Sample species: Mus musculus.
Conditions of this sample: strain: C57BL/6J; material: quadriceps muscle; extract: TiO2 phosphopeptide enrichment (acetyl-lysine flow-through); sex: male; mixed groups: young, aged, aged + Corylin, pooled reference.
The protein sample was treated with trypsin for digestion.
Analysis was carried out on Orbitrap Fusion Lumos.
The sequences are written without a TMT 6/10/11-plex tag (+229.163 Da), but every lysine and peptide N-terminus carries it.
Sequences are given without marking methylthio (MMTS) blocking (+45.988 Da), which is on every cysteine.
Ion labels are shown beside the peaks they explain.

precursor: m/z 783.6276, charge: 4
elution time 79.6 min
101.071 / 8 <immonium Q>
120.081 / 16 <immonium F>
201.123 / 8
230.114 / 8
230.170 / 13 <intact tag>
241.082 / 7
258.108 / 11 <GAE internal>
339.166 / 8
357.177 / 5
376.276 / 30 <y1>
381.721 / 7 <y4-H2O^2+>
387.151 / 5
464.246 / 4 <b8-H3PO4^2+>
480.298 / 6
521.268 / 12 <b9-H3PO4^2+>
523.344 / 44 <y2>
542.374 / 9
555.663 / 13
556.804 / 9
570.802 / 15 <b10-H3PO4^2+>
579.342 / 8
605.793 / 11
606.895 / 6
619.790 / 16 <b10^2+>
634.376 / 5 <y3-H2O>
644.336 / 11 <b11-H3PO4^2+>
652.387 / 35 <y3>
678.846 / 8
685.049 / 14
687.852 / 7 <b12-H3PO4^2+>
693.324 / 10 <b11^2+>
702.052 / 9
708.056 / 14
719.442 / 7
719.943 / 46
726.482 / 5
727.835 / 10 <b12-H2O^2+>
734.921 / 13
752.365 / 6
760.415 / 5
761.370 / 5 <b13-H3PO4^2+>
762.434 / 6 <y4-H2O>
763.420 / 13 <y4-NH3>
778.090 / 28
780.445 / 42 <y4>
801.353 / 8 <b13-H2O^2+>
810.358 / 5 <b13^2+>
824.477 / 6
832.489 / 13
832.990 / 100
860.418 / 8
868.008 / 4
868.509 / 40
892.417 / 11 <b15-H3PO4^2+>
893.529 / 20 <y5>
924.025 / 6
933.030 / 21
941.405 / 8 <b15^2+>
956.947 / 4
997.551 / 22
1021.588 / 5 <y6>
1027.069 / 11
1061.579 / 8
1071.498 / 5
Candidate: RAGAEGSS(+79.97)NVFSM(+15.99)FDQTQIQEFK
Estimated confidence: tentative
Runners-up: RAGAEGS(+79.97)SNVFSM(+15.99)FDQTQIQEFK - tentative
Source protein: Myosin regulatory light chain 11 (Myl11, P97457); Taxon: Mus musculus